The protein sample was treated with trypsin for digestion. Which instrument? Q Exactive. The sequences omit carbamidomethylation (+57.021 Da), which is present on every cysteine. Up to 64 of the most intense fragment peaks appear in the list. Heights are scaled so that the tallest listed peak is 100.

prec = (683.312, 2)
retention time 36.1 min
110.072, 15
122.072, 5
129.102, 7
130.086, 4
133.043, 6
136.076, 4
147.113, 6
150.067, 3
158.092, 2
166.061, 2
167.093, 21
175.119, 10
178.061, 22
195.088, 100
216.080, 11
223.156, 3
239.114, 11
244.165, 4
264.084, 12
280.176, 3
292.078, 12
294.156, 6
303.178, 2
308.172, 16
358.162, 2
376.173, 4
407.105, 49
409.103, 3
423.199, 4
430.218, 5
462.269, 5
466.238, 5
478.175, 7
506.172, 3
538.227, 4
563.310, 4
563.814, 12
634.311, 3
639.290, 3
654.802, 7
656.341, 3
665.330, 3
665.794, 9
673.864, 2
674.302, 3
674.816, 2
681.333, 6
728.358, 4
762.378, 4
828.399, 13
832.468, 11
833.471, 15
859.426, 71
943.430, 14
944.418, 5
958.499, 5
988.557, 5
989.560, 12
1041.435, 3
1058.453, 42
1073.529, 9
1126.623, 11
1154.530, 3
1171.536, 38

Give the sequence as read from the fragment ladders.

Precursor (2+) at m/z 683.312: neutral mass 1364.609 Da.

The y-ion series, read from the C-terminus, with a start of 19.018 (water plus a proton):
y1 175.119: +156.101 = R
y2 303.178: +128.059 = Q
y3 466.238: +163.060 = Y
y5 681.333: +215.095 = a gap that fits N + T, or Q + S (order open)
y6 828.399: +147.066 = F
y7 943.430: +115.031 = D
y8 1058.453: +115.023 = D
y9 1171.536: +113.083 = L/I
Intact peptide (MH+) less the final y ion: 194.08 = a gap that fits G + H (order open)

The b-ion series, read from the N-terminus, with a start of 1.007 (one proton):
b2 195.088: +194.081 = a gap that fits G + H (order open)
b3 308.172: +113.084 = L/I
b4 423.199: +115.027 = D
b5 538.227: +115.028 = D

Result: (194.081 Da)LDDF(215.095 Da)YQR, incomplete where a mass is shown. Mass does not tell L from I, so L stands for either.

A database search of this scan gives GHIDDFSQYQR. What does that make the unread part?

194.081 = GH (calculated 194.080)
215.095 = SQ (calculated 215.091)
The whole peptide comes to 1364.611 Da, against 1364.609 measured.

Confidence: 99%
Assignments: y1 (175.119), y2 (303.178), y3 (466.238), y5 (681.333), y6 (828.399), y7 (943.430), y8 (1058.453), y9 (1171.536), y10²⁺ (654.802), b2 (195.088), b3 (308.172), b4 (423.199), b5 (538.227), y1-NH3 (158.092), y8-NH3 (1041.435), a2 (167.093), a3 (280.176), parent-H2O²⁺ (674.302), immonium H (110.072), immonium Y (136.076)